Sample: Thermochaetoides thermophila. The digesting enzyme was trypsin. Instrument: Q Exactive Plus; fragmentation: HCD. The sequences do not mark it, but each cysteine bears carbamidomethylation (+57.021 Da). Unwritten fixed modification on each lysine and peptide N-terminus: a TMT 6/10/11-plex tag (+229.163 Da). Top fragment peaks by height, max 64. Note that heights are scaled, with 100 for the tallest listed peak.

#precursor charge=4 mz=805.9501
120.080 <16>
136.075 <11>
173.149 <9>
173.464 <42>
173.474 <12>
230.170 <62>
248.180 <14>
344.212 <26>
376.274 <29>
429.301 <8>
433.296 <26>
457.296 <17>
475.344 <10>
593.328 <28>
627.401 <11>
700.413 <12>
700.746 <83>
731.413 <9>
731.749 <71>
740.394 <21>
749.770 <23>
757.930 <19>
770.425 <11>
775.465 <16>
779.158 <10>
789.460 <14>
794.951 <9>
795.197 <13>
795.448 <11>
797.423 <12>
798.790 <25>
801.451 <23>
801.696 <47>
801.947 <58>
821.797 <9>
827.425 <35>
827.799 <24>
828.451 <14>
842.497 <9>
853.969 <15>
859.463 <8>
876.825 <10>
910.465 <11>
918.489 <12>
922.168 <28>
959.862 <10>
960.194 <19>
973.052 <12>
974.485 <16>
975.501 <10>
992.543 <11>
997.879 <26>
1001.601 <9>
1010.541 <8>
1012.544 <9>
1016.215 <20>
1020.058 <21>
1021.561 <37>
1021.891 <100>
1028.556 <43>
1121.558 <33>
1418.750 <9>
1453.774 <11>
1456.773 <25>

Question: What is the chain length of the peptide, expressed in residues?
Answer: It contains 20 residues.

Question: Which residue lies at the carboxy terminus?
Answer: K, lysine.

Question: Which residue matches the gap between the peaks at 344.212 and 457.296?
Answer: gap=113.084; residue=leucine or isoleucine (L/I); residue mass=113.084

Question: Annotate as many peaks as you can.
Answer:
* 376.274 = y1
* 433.296 = y2
* 593.328 = y3
* 740.394 = y4
* 827.425 = y5
* 974.485 = y6
* 1121.558 = y7
* 797.423 = y9++
* 853.969 = y10++
* 918.489 = y11++
* 731.749 = y12+++
* 922.168 = y18+++
* 959.862 = y19+++
* 344.212 = b1
* 457.296 = b2
* 627.401 = b4
* 842.497 = b6
* 1028.556 = b8
* 757.930 = b10++
* 700.746 = b13+++
* 749.770 = b14+++
* 798.790 = b15+++
* 827.799 = b16+++
* 876.825 = b17+++
* 1010.541 = b8-H2O
* 429.301 = a2
* 801.451 = p-H2O++++
* 801.696 = p-NH3++++
* 120.080 = immonium F
* 230.170 = cleaved tag
* 801.947 = p-NH3++++ iso1
* 960.194 = y19+++ iso1

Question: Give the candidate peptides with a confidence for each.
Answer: NIGLNTADKEIKDFFSFCGK
Confidence: high, 99%

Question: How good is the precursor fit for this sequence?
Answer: theoretical_mz=805.9516; error=-1.9 ppm.